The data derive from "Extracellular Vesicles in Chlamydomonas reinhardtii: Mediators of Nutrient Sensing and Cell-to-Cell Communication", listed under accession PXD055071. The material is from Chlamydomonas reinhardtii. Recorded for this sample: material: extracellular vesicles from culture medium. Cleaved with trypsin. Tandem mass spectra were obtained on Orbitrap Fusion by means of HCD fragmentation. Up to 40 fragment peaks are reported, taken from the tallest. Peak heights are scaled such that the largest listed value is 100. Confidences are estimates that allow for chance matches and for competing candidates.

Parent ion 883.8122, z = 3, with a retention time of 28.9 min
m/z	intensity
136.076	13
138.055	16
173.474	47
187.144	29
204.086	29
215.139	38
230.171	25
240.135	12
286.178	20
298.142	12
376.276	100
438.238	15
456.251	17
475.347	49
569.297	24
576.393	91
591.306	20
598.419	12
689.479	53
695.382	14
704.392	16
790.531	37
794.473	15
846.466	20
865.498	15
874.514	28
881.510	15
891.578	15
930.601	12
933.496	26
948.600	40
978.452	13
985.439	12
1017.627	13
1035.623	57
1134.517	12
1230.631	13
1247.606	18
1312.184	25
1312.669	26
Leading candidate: TLASTPAALTDPTC(cam)TLSGTTLTVK(tmt) (0.90)
Modifications: carbamidomethylation on C14 and a TMT 6/10/11-plex tag on K24 | Molecular formula: C111[13C]4H198N27[15N]O40S | Precursor mass error: +0.1 ppm | Backbone bonds with an ion: 10 of 23 | Order taken from the database: T1-L2, S4-L16
Peaks accounted for:
mz,ion
187.144,a2
215.139,b2
230.171,cleaved tag
240.135,int PAA
286.178,b3
376.276,y1
456.251,b5-H2O
475.347,y2
569.297,int PAALTD
576.393,y3
689.479,y4
695.382,b8-H2O
790.531,y5
891.578,y6
930.601,y7-H2O
948.600,y7
1017.627,y8-H2O
1035.623,y8